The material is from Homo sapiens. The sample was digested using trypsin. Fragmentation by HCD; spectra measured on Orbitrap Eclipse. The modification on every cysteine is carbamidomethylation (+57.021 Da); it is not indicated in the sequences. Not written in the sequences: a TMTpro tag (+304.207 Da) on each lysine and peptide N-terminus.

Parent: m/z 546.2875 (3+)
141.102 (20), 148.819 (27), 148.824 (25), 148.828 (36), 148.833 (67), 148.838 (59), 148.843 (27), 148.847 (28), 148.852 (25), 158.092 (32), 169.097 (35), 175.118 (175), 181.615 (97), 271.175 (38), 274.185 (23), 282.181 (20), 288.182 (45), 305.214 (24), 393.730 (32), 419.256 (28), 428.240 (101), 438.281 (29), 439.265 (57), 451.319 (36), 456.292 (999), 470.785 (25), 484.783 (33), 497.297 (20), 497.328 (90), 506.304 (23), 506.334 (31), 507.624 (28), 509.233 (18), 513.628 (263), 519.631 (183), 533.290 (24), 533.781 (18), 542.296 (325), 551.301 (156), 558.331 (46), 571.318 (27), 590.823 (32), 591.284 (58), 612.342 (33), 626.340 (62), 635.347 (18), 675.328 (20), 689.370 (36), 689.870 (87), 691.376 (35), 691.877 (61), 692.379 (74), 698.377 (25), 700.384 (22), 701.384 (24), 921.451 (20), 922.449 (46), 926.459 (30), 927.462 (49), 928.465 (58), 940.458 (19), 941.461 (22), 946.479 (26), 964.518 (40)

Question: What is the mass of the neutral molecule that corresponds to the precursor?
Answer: A neutral mass of 1635.841 Da follows from (m/z − 1.00728) × 3.

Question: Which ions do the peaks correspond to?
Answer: {"int. PA-28": 141.10, "y1-17": 158.09, "int. PA": 169.10, "y1": 175.12, "y2-17": 271.18, "int. PAL": 282.18, "b2^2": 288.18, "whole tag": 305.21, "b4^2": 393.73, "b1": 419.26, "b5-98^2": 428.24, "y4-18": 438.28, "y4-17": 439.27, "y4": 456.29, "b6-98^2": 484.78, "precursor-98^3": 513.63, "b7-98^2": 542.30, "b2-17": 558.33, "y5": 571.32, "b8-98^2": 590.82, "b7^2": 591.28, "b9-98^2": 626.34, "b9^2": 675.33, "y9-98": 964.52}

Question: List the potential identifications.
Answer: NRPNS(ph)IDPALR, probability 0.99

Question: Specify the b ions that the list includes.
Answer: b1, b2, b4, b7 and b9.

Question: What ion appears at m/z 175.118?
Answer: The signal at m/z 175.118 corresponds to y1, namely the last residue (R), charge 1+.